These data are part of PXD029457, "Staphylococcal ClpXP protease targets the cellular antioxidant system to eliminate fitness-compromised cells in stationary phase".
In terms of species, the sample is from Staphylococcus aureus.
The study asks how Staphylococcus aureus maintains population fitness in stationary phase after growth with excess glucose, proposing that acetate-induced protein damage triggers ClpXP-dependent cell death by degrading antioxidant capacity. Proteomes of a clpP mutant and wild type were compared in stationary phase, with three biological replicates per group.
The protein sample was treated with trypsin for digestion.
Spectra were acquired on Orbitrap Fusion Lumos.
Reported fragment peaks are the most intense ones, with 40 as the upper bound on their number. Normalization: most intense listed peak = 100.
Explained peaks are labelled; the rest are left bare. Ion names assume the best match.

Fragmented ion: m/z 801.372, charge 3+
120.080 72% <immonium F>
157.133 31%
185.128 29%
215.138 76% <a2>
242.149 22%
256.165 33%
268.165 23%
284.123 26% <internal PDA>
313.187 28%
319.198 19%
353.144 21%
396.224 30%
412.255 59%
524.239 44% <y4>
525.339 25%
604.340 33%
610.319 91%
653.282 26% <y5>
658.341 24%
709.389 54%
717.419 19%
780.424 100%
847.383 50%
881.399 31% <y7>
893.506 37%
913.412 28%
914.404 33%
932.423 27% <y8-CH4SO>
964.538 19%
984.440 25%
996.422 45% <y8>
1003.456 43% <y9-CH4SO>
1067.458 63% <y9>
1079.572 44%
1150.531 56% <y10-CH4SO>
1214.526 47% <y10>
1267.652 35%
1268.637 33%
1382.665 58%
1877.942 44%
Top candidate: EIPDASISFEVFADDLETM[Oxidation]EK
Est. probability: 90%
Mods: oxidation on M19 | Elemental formula: C105H160N22O40S | Calculated monoisotopic mass: 2401.0883 Da | Residues whose order the peaks leave open: E1-V11, D15-L16, T18-K21